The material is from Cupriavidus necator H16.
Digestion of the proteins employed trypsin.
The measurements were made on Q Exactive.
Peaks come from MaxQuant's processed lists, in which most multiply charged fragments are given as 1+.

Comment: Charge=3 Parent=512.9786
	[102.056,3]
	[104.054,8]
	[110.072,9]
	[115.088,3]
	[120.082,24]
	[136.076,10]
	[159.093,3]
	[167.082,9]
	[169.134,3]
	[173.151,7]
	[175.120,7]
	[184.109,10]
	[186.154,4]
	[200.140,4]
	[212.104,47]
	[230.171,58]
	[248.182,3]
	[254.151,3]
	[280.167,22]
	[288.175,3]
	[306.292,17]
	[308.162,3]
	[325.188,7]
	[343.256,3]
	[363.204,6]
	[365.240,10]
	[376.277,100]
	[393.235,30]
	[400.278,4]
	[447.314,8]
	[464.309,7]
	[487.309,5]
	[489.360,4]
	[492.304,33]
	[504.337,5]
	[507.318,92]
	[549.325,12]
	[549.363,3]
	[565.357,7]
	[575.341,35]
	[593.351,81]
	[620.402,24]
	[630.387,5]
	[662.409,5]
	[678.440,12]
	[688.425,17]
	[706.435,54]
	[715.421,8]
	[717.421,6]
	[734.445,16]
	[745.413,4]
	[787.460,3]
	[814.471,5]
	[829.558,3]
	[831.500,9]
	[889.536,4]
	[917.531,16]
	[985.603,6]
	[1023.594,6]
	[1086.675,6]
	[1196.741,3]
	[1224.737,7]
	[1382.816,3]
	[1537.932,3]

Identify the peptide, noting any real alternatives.
1. (tmt)-YVTLPNIMK(tmt), probability 0.99

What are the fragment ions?
y1: 376.28
y2: 507.32
b3: 593.35
intact tag: 230.17
b4: 706.44
internal PN: 212.10
b3-H2O: 575.34
b2: 492.30
b1: 393.24
y3: 620.40
b4-H2O: 688.43
b6: 917.53
y4: 734.45
a4: 678.44
Imm-Y: 136.08
internal PN-CO: 184.11
a1: 365.24
y5: 831.50
Imm-M: 104.05
internal LPN: 325.19
a2: 464.31
a3: 565.36
y4-NH3: 717.42
y5-NH3: 814.47
a6: 889.54

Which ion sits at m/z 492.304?
m/z 492.304 = b2; the first 2 residues (YV), charge 1+.

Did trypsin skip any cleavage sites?
No missed sites.

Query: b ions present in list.
b1, b2, b3, b4 and b6.

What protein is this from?
Electron transfer flavoprotein subunit beta (fixA, Q0KDG0), residues 185 to 193.